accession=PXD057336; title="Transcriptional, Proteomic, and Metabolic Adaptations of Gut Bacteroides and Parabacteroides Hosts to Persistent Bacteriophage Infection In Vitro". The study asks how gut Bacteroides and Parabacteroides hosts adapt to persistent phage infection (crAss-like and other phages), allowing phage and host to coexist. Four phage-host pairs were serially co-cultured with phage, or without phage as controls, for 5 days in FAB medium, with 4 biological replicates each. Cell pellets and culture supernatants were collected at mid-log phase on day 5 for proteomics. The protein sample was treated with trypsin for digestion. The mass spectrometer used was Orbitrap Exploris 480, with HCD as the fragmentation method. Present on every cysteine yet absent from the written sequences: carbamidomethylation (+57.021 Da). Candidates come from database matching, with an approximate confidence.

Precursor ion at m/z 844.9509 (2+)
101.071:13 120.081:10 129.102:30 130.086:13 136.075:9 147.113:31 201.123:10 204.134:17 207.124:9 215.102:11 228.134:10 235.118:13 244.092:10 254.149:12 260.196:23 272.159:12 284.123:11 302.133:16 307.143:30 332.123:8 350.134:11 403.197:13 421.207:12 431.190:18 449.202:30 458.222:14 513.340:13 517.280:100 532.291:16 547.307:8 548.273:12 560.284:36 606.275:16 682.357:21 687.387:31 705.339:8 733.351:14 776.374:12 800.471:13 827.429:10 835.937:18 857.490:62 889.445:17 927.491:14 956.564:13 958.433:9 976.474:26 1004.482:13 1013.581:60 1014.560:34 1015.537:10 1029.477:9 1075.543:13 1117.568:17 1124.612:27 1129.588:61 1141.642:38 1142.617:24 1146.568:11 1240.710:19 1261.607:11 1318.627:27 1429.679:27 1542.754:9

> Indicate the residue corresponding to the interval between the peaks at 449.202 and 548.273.
The residue matching the gap of 99.071 is valine (V), residue mass 99.068.

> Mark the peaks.
m/z 517.280: y4
m/z 857.490: y8
m/z 1013.581: y10
m/z 1141.642: y11
m/z 687.387: y6
m/z 147.113: y1
m/z 129.102: y1-H2O
m/z 307.143: y2
m/z 449.202: b4
m/z 1124.612: y11-NH3
m/z 1240.710: y12
m/z 431.190: b4-H2O
m/z 889.445: b9
m/z 302.133: b3
m/z 733.351: b7
m/z 130.086: y1-NH3
m/z 403.197: y3-NH3
m/z 101.071: imm. Q
m/z 800.471: y7
m/z 956.564: y9
m/z 548.273: b5
m/z 421.207: a4
m/z 284.123: b3-H2O
m/z 215.102: b2
m/z 350.134: internal DSF
m/z 120.081: imm. F
m/z 228.134: internal VQ
m/z 332.123: internal DSF-H2O

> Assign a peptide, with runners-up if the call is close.
VDSFVQGVGLGLPICK (almost certain)

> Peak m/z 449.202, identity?
The peak at m/z 449.202 is b4: the first 4 residues (VDSF), charge 1+.

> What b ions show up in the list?
b2, b3, b4, b5, b7 and b9.

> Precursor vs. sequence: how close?
m/z (calc) = 844.9556; error = -5.6 ppm.